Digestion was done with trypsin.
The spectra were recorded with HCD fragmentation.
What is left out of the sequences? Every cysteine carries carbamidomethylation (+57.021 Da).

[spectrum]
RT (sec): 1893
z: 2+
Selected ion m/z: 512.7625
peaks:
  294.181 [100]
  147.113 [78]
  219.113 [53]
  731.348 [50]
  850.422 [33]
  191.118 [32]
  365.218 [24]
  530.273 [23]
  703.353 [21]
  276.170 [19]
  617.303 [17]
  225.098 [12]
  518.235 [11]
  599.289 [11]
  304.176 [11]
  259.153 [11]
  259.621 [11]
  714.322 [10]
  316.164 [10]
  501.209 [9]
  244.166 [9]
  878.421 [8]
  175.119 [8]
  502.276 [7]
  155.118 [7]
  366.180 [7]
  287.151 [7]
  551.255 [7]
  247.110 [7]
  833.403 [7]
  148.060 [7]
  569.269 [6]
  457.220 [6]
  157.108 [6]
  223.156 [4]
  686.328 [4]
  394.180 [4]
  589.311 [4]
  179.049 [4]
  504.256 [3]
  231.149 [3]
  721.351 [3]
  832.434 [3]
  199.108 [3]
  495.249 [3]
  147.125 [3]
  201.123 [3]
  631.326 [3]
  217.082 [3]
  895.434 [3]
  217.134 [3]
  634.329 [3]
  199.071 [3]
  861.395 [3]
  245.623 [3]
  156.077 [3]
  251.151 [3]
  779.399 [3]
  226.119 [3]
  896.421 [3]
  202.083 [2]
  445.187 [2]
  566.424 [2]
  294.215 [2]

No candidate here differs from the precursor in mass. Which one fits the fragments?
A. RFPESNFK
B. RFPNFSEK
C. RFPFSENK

RFPESNFK, labeled A. Matched b and y ions by option: 9 for A, 4 for B and 4 for C.

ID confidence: 98%
Assigned peaks:
y1 147.11
int(ES-H2O) 199.07
int(SN) 202.08
int(ES) 217.08
y2-H2O 276.17
b2-NH3 287.15
y2 294.18
b2 304.18
b6^2 366.18
a4 502.28
p-NH3^2 504.26
b4 530.27
a5 589.31
b5-H2O 599.29
b5 617.30
a6 703.35
b6-NH3 714.32
y6 721.35
b6 731.35
a7 850.42
b7-NH3 861.40
b7 878.42